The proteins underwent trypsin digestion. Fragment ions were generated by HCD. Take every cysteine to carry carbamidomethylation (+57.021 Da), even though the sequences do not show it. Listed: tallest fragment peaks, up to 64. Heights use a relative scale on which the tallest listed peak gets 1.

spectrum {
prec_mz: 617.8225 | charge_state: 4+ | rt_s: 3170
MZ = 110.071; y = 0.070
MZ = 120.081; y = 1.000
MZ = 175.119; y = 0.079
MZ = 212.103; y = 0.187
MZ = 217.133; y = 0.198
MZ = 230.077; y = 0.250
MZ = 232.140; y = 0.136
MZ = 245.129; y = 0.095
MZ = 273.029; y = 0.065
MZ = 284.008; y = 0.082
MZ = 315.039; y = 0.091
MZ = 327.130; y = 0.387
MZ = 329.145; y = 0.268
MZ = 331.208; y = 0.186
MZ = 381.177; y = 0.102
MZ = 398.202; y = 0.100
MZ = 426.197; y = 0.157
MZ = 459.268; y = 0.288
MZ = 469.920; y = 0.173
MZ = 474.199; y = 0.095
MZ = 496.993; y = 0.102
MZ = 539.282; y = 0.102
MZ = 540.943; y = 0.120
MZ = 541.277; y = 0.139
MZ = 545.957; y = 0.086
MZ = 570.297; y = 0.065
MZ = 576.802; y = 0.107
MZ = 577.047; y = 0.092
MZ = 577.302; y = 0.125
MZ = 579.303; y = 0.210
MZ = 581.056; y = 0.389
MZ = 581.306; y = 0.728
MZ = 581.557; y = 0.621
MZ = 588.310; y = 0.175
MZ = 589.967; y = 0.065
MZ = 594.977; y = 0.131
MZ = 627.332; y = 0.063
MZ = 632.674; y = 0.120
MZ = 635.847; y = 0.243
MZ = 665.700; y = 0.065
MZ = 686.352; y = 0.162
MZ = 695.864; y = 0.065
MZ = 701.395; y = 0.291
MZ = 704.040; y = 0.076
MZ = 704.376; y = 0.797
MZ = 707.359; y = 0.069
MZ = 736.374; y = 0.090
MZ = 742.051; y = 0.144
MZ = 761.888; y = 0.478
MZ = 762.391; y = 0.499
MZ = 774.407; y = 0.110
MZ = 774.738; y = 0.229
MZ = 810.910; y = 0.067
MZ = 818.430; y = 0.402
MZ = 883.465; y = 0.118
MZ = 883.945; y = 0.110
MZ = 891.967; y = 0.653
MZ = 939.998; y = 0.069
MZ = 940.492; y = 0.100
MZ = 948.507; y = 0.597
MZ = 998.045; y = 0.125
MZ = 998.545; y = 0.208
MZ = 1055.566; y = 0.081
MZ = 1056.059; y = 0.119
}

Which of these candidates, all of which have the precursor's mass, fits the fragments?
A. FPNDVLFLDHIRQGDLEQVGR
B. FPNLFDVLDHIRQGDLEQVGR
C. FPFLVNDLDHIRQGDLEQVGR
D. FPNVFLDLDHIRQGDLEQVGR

Pick A, FPNDVLFLDHIRQGDLEQVGR. b and y ions with a match: 27 for A, 19 for B, 17 for C and 19 for D.

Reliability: very strong
Labelled peaks: 110.071 imm H, 120.081 imm F, 175.119 y1, 212.103 internal PN, 217.133 a2, 230.077 internal ND, 232.140 y2, 245.129 b2, 327.130 internal PND, 329.145 internal NDV, 331.208 y3, 426.197 internal PNDV, 459.268 y4, 469.920 y12+++, 474.199 b4, 539.282 internal PNDVL, 545.957 y14+++, 570.297 y5-H2O, 579.303 y10++, 581.056 y20++++, 581.306 y20++++ M+1, 581.557 y20++++ M+2, 588.310 y5, 589.967 b15+++, 594.977 y15+++, 627.332 y11-NH3++, 632.674 y16+++, 635.847 y11++, 665.700 y17+++, 686.352 b6, 695.864 y12-NH3++, 701.395 y6, 704.040 y18+++, 704.376 y12++, 742.051 y19+++, 761.888 y13++, 762.391 y13++ M+1, 774.407 y20+++, 774.738 y20+++ M+1, 818.430 y14++, 891.967 y15++, 939.998 y16-NH3++, 940.492 y16-NH3++ M+1, 948.507 y16++, 998.045 y17++, 998.545 y17++ M+1, 1055.566 y18++, 1056.059 y18++ M+1